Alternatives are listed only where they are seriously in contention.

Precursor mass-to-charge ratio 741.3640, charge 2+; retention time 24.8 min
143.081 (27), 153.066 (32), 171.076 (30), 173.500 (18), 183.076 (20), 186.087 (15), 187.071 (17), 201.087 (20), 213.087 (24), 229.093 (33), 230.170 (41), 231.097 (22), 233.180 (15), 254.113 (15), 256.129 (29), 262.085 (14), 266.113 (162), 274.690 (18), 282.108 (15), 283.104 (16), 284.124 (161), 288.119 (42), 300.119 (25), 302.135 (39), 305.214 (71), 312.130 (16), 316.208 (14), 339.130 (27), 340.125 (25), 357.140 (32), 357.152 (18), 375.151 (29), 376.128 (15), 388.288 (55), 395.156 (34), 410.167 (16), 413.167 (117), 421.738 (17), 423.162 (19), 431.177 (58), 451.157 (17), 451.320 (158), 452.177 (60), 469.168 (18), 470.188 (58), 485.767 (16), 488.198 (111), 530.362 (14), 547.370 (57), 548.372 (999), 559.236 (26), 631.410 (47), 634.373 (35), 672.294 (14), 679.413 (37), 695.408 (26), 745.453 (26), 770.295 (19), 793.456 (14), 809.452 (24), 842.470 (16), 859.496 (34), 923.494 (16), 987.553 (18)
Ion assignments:
y(1)+ +K[TMTpro] 451.320
y(2)+ +P 548.372
y(3)+ +M[Oxidation] 695.408
y(4)+ +N 809.452
y(5)+ +N 923.494
b(2)+ +[Acetyl]-AS 201.087
b(3)+ +T 302.135
b(4)+ +E 431.177
b(5)+ +G 488.198
b(6)+ +A 559.236
y(2)-H2O+ 530.362
y(3)-CH4SO+ 631.410
y(4)-CH4SO+ 745.453
y(5)-CH4SO+ 859.496
y(7)-CH4SO+ 987.553
b(2)-H2O+ 183.076
b(3)-H2O+ 284.124
b(4)-H2O+ 413.167
b(5)-H2O+ 470.188
b(8)-NH3+ 770.295
internal-AN 186.087
internal-EG 187.071
internal-TE-H2O 213.087
internal-NN 229.093
internal-TE 231.097
internal-NM[Oxidation] 262.085
internal-TEG 288.119
internal-GANN 357.152
internal-STEG 375.151
internal-NNM[Oxidation] 376.128
intact tag 305.214
Call: [Acetyl]-ASTEGANNM[Oxidation]PK[TMTpro]
Estimated probability: 0.99
PTMs: acetylation on the N-terminus, oxidation on M9 and a TMTpro tag on K11; Molecular formula: C54[13C]7H101N15[15N]2O23S; Theoretical neutral mass: 1480.7152 Da; Precursor mass error: -1.2 ppm; Bond coverage: 9 of 10

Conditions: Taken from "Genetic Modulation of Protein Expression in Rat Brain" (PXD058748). Organism(s): Rattus norvegicus. Conditions of this sample: material: whole brain. Proteolytic enzyme: trypsin. Spectra were acquired by HCD fragmentation; the instrument was Orbitrap Fusion.